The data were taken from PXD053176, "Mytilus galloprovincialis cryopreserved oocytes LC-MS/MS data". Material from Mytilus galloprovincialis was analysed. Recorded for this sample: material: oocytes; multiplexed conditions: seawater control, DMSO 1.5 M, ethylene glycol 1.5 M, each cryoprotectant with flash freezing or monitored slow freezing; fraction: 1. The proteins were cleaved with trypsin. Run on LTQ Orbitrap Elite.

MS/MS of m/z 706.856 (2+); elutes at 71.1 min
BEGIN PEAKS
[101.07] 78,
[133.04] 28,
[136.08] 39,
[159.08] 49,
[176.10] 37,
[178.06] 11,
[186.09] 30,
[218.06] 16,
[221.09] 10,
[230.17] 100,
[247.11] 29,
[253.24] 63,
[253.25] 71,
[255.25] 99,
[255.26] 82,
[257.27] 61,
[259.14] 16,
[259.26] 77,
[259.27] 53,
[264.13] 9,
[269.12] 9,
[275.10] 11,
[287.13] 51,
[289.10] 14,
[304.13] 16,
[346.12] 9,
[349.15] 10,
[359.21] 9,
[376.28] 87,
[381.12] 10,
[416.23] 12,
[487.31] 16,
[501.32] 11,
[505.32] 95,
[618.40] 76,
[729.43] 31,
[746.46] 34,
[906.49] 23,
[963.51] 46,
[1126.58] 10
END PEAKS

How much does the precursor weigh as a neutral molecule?
M = (m/z − 1.00728) × 2 = 1411.697 Da.

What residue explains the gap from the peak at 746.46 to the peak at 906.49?
The interval measures 160.03 and matches cysteine (C) with carbamidomethylation, residue mass 160.03.

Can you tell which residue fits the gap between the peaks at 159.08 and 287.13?
Between the peaks lies a gap of 128.05, matching glutamine (Q), for which the residue mass is 128.06.

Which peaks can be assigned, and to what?
ion	m/z
imm C(cam)	133.04
imm Y	136.08
b2	159.08
tag ion	230.17
a3	259.14
b3-H2O	269.12
b3	287.13
internal GC(+57.02)Q	346.12
internal GQY	349.15
y1	376.28
internal YGC(+57.02)	381.12
y2-H2O	487.31
y2	505.32
y3	618.40
y4-NH3	729.43
y4	746.46
y5	906.49
y6	963.51
y7	1126.58

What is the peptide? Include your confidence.
TGQYGC(+57.02)QLEK(+229.16) (prob. 99%)